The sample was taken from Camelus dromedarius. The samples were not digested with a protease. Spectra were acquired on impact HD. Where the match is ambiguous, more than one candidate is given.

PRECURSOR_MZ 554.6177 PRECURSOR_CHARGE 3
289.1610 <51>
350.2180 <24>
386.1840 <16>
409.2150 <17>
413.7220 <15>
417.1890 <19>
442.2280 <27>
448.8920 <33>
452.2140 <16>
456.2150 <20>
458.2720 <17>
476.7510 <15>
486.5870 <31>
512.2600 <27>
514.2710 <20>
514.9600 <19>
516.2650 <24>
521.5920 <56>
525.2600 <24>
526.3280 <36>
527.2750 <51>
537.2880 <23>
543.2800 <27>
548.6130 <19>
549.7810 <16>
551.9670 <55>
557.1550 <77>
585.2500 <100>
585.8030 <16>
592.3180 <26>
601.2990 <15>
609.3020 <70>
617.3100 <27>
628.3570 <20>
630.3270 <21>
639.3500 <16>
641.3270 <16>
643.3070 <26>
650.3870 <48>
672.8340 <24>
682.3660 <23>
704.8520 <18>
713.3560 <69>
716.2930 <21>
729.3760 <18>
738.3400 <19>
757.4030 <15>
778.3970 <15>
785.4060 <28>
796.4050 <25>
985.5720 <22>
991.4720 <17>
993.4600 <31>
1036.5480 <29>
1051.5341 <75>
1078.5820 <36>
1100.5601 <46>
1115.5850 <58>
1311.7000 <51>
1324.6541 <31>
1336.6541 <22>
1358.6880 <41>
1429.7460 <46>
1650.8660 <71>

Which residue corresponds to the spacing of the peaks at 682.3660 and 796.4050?
Subtraction gives 114.0390, which matches the residue mass of asparagine (N) (114.0429).

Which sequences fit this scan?
VHLSGDEKNAVHGLW
ID confidence: very high

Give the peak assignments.
ion	m/z
y4	512.2600
y6	682.3660
y7	796.4050
y9²⁺	527.2750
y13²⁺	713.3560
y14³⁺	521.5920
b3	350.2180
b6	609.3020
b7	738.3400
b13²⁺	672.8340
b14²⁺	729.3760
y13-NH3²⁺	704.8520
precursor-H2O³⁺	548.6130